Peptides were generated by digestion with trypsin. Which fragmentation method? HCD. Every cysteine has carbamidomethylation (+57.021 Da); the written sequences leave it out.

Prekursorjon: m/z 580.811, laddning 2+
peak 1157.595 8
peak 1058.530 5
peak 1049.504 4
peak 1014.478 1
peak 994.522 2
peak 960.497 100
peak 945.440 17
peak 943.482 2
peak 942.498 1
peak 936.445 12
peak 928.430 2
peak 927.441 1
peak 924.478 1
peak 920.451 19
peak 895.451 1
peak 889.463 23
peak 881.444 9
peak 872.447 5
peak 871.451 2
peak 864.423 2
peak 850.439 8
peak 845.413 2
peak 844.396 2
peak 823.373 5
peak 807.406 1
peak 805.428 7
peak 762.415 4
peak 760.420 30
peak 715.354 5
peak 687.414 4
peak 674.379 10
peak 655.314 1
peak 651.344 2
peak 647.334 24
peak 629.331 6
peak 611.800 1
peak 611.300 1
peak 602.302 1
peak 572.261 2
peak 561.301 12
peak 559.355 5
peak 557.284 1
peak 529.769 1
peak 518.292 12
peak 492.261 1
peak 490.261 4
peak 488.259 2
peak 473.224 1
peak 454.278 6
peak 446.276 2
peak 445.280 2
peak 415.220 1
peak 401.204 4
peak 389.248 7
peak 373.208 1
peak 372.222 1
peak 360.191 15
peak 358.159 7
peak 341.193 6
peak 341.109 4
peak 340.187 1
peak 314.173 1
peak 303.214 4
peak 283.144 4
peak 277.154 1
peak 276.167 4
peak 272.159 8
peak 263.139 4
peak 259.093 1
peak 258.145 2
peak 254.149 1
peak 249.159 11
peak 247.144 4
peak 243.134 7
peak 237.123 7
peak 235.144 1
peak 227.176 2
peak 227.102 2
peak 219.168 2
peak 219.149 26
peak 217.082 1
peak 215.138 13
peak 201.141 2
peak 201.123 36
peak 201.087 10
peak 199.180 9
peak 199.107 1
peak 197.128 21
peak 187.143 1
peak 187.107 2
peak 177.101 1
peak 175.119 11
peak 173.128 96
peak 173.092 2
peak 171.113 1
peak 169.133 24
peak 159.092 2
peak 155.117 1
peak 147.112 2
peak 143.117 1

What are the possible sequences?
TVAEIEELTR [very high, 99%]

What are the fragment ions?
{"960.497": "y8", "173.128": "a2", "201.123": "b2", "760.420": "y6", "647.334": "y5", "889.463": "y7", "197.128": "internal-LT-H2O", "215.138": "internal-LT", "518.292": "y4", "175.119": "y1", "201.087": "internal-AE", "272.159": "b3", "389.248": "y3", "276.167": "y2", "401.204": "b4", "173.092": "internal-AE-CO", "871.451": "y7-H2O", "373.208": "a4", "372.222": "y3-NH3", "171.113": "internal-VA", "254.149": "b3-H2O", "187.143": "internal-LT-CO", "473.224": "internal-EELT", "143.117": "internal-VA-CO", "259.093": "internal-EE"}
Another precursor seems to contribute: LEDMIASVER (2+, m/z 581.79): b2 243.134, b3 358.159, y4 490.261, y5 561.301, y6 674.379, y7 805.428, y8 920.451